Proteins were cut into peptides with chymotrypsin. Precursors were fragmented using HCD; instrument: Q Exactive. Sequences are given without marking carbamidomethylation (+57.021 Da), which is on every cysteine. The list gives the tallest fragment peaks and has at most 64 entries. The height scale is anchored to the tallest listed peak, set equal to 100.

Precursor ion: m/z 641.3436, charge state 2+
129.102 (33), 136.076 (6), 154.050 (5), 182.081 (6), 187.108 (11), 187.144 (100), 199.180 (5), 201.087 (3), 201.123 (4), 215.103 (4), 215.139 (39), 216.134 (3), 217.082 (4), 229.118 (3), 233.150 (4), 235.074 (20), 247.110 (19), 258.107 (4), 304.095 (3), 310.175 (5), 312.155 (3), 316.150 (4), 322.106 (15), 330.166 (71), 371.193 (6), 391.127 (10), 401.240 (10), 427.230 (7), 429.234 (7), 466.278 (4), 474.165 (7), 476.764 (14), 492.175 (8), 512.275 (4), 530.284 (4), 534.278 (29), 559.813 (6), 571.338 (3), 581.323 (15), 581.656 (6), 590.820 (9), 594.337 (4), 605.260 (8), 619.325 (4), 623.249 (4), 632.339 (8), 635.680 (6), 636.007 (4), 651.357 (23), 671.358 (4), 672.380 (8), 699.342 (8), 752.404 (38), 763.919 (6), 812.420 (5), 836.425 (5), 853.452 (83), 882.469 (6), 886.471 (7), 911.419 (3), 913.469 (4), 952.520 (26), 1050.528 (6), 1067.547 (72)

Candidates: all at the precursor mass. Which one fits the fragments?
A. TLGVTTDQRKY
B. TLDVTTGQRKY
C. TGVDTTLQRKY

B = TLDVTTGQRKY.

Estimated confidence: 0.99
Fragment annotation: [(187.14, "a2"), (853.45, "y7"), (1067.55, "y9"), (330.17, "b3"), (215.14, "b2"), (752.40, "y6"), (534.28, "y9++"), (952.52, "y8"), (651.36, "y5"), (476.76, "y8++"), (187.11, "int. DV-CO"), (401.24, "a4"), (590.82, "y10++"), (632.34, "precursor-H2O++"), (427.23, "y7++"), (429.23, "b4"), (136.08, "Y immonium"), (182.08, "y1"), (1050.53, "y9-NH3"), (310.18, "y2"), (836.43, "y7-NH3"), (466.28, "y3"), (316.15, "int. DVT"), (512.28, "b5-H2O"), (201.12, "int. VT"), (594.34, "y4"), (215.10, "int. DV"), (530.28, "b5"), (229.12, "int. LD"), (312.16, "b3-H2O")]